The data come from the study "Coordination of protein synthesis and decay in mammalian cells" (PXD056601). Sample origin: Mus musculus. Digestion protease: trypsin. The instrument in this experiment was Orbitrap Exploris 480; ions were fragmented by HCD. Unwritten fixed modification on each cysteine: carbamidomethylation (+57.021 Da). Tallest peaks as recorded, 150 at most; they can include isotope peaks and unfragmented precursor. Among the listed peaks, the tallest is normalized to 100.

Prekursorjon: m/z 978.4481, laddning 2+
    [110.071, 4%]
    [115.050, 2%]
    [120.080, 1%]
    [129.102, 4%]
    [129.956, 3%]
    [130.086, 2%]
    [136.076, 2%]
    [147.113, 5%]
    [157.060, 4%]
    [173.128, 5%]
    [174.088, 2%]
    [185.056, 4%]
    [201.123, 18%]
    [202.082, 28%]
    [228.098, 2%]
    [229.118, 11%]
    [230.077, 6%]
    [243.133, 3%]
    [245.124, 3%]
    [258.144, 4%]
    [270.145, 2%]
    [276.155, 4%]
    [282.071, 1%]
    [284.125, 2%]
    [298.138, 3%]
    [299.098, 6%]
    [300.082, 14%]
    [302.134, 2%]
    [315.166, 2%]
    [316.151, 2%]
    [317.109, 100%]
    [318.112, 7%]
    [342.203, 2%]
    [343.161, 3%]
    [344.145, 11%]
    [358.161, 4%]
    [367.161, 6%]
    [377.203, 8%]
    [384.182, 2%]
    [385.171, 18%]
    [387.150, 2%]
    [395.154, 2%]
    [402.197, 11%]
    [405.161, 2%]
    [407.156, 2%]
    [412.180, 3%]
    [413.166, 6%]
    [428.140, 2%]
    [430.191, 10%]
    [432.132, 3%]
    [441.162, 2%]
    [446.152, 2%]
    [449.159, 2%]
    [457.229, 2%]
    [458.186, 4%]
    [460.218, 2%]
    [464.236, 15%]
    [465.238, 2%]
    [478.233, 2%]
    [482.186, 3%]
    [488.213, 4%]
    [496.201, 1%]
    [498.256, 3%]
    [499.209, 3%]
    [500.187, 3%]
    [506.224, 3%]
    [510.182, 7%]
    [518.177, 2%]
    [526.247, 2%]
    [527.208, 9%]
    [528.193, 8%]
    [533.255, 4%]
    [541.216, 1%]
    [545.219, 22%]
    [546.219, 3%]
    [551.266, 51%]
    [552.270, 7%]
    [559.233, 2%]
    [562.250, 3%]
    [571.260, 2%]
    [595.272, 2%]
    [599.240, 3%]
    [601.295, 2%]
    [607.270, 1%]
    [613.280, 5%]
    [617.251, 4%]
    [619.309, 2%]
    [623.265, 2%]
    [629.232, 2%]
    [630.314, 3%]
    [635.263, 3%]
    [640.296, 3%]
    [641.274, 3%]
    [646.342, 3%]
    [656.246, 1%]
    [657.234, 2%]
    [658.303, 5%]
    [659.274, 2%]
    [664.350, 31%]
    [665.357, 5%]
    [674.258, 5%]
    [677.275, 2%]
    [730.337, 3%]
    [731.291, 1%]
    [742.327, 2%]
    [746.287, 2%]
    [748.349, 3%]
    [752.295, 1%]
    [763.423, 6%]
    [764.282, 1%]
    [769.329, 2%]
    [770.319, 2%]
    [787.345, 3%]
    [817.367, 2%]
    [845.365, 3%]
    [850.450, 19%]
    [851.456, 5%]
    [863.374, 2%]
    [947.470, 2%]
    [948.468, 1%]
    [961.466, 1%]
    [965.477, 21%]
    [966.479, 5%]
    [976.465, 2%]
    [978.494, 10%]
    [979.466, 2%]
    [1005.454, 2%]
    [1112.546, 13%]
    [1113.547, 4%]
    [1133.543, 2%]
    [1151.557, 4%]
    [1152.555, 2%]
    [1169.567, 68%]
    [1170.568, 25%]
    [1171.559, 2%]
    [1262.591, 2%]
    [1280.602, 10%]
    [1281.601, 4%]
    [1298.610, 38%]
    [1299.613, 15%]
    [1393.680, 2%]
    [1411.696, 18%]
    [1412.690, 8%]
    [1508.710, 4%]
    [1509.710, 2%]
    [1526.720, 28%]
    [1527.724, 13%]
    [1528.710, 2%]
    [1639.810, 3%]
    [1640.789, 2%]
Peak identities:
b3 317.109
y11 1169.567
y5 551.266
y12 1298.610
y6 664.350
y14 1526.720
b2 202.082
y11 isotope 1170.568
b5 545.219
y9 965.477
y8 850.450
int(IS) 201.123
y13 1411.696
y4 464.236
y12 isotope 1299.613
b3-NH3 300.082
y10 1112.546
y14 isotope 1527.724
int(DID) 344.145
a4 402.197
int(DI) 229.118
y12-H2O 1280.602
b4 430.191
b5-H2O 527.208
b5-NH3 528.193
y3 377.203
y13 isotope 1412.690
y5 isotope 552.270
b3 isotope 318.112
int(ND) 230.077
y7 763.423
b3-H2O 299.098
b4-NH3 413.166
y9 isotope 966.479
y1 147.113
y6 isotope 665.357
b6 658.303
y8 isotope 851.456
int(IS-CO) 173.128
y10 isotope 1113.547
int(DLE) 358.161
int(NDID) 458.186
y12-H2O isotope 1281.601
b2-NH3 185.056
y2 276.155
y1-H2O 129.102
y11-H2O 1151.557
y2-H2O 258.144
y5-H2O 533.255
y14-H2O 1508.710
int(LE) 243.133
b6-H2O 640.296
int(NDI) 343.161
y6-H2O 646.342
b6-NH3 641.274
b4-H2O 412.180
b5 isotope 546.219
b7 787.345
y15 1639.810
y14-H2O isotope 1509.710
a2 174.088
int(IDL) 342.203
int(DSV-H2O) 284.125
int(DIDL) 457.229
int(GFDS) 407.156
y1-NH3 130.086
y4 isotope 465.238
b7-NH3 770.319
b7-H2O 769.329
y13-H2O 1393.680
int(SSTE) 405.161
y9-H2O 947.470
int(DSV) 302.134
y11-H2O isotope 1152.555
imm(F) 120.080
y9-H2O isotope 948.468
Peptide: SNDIDLEGFDSVISSTEK [0.90]
PTMs: none
Calculated mass: 1954.9007 Da
Bonds covered: 16 of 17
Protein's organism: Mus musculus
Precursor neutral mass: 1954.882 Da